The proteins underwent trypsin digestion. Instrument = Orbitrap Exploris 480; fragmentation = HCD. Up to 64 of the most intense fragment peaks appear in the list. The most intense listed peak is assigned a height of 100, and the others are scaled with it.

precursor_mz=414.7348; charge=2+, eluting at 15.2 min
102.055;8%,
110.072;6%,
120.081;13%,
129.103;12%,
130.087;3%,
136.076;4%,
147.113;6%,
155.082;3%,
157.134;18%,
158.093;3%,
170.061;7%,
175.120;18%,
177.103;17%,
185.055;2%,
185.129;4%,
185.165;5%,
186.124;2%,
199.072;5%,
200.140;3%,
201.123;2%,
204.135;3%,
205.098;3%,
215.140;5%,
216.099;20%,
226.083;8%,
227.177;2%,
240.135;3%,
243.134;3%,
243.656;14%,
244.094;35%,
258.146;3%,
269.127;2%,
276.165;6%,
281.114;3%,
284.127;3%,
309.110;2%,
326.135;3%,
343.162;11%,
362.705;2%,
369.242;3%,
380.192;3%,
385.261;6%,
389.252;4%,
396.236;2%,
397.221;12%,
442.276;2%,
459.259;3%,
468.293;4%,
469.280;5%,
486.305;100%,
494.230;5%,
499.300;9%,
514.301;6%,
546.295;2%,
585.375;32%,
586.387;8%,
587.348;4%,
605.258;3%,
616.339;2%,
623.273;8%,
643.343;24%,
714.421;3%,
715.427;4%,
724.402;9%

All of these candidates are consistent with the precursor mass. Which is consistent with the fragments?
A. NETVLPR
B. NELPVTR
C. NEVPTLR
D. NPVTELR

Option: C; peptide: NEVPTLR. Matching the b and y ions to the spectrum gives 5 for A, 5 for B, 8 for C and 2 for D.

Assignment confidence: very strong, 99%
Peak assignments:
Imm-E: 102.055
y1-NH3: 158.093
y1: 175.120
internal-TL: 215.140
a2: 216.099
b2-H2O: 226.083
y4(2+): 243.656
b2: 244.094
b3-NH3: 326.135
b3: 343.162
y3: 389.252
y4-H2O: 468.293
y4-NH3: 469.280
y4: 486.305
y5: 585.375
y6: 714.421